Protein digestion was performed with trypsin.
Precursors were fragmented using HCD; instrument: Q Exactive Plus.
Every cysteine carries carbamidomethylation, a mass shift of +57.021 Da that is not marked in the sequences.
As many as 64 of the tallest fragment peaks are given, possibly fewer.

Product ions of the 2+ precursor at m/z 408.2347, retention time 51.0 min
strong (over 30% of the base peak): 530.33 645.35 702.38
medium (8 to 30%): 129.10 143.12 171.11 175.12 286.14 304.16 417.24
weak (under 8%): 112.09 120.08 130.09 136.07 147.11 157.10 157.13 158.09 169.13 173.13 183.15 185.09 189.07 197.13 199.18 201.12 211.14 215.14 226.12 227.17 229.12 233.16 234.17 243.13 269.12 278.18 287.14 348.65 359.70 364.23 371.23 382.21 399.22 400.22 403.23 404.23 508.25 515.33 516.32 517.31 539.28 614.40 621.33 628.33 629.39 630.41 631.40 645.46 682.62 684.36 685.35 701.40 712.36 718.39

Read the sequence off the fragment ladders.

The precursor m/z of 408.2347 at charge 2+ translates to a neutral mass of 814.455 Da.

Start at 19.018 (water plus a proton) and follow the y series from the C-terminus:
y1 175.12: +156.10 = R
y2 304.16: +129.04 = E
y3 417.24: +113.08 = L/I
y4 530.33: +113.09 = L/I
y5 645.35: +115.02 = D
y6 702.38: +57.03 = G
The whole peptide (MH+) lies 113.08 above the last y ion, matching L/I

b ladder, read from the N-terminal end, beginning with a proton (1.007):
b2 171.11: +170.10 = a gap consistent with A + V, or G + L/I
b3 286.14: +115.03 = D
b4 399.22: +113.08 = L/I
Last b ion to whole peptide (MH+, less water): 398.23 = a gap that this step does not resolve

The peptide that matches is LGDLLER, with a calculated mass of 814.455 Da. These steps cannot tell L from I.

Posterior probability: 99%
Labelled peaks:
Imm-R-NH3	112.09
a2	143.12
y1-NH3	158.09
b2	171.11
y1	175.12
LL-CO internal	199.18
DL-CO internal	201.12
LE-CO internal	215.14
LL internal	227.17
DL internal	229.12
LE internal	243.13
b3	286.14
y2-NH3	287.14
y2	304.16
a4	371.23
b4	399.22
y3-NH3	400.22
y3	417.24
y4	530.33
y5-NH3	628.33
y5	645.35
y6-H2O	684.36
y6-NH3	685.35
y6	702.38